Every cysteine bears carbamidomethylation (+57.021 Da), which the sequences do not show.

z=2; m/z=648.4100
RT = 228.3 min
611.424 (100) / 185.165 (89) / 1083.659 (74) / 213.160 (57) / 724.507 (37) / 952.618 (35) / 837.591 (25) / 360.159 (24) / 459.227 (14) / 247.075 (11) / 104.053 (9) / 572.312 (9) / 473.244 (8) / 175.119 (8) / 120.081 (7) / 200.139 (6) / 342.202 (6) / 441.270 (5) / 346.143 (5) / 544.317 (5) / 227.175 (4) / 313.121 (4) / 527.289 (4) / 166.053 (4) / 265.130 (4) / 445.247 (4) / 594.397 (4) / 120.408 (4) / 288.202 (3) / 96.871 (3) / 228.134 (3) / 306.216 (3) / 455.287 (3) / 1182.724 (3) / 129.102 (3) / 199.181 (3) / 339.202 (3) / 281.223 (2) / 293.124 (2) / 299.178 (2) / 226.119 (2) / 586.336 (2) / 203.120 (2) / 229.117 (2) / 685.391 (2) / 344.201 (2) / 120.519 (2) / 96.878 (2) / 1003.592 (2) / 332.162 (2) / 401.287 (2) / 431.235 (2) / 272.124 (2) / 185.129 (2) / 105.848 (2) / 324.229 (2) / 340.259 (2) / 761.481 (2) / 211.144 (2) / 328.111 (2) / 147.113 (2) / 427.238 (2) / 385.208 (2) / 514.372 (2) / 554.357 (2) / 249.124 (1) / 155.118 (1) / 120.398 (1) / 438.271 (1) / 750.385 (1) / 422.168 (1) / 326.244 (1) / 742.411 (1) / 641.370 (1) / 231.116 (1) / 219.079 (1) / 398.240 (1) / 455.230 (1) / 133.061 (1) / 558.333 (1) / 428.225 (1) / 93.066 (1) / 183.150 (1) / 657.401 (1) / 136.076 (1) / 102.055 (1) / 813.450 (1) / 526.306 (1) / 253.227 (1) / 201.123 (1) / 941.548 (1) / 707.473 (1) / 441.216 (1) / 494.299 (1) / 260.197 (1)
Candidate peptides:
  LVMDLLPLLLR, 0.99
Modified residues: none
Formula: C61H110N14O14S
Theoretical neutral mass: 1294.8047 Da
Explained intensity: 82%
Bond coverage: 10 of 10
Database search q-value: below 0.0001
Explained peaks: 104.053: M immonium, 175.119: y1, 183.150: int LP-CO, 185.165: a2, 199.181: int LL-CO, 201.123: int DL-CO, 203.120: int VM-CO, 211.144: int LP, 213.160: b2, 219.079: int MD-CO, 227.175: int LL, 229.117: int DL, 231.116: int VM, 247.075: int MD, 288.202: y2, 306.216: y5²⁺, 324.229: int LLP, 340.259: int LLL, 342.202: int DLL, 344.201: b3, 346.143: int VMD, 360.159: int MDL, 401.287: y3, 431.235: a4, 441.216: b4-H2O, 459.227: b4, 473.244: int MDLL, 514.372: y4, 544.317: a5, 572.312: b5, 594.397: y5-NH3, 611.424: y5, 657.401: a6, 685.391: b6, 724.507: y6, 837.591: y7, 952.618: y8, 1083.659: y9, 1182.724: y10

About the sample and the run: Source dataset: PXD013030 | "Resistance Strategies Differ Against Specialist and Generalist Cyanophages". The sample: organism: Synechococcus; treatment: cyanophage infection. The proteins were cleaved with trypsin. Acquisition details: instrument Q Exactive, fragmentation HCD.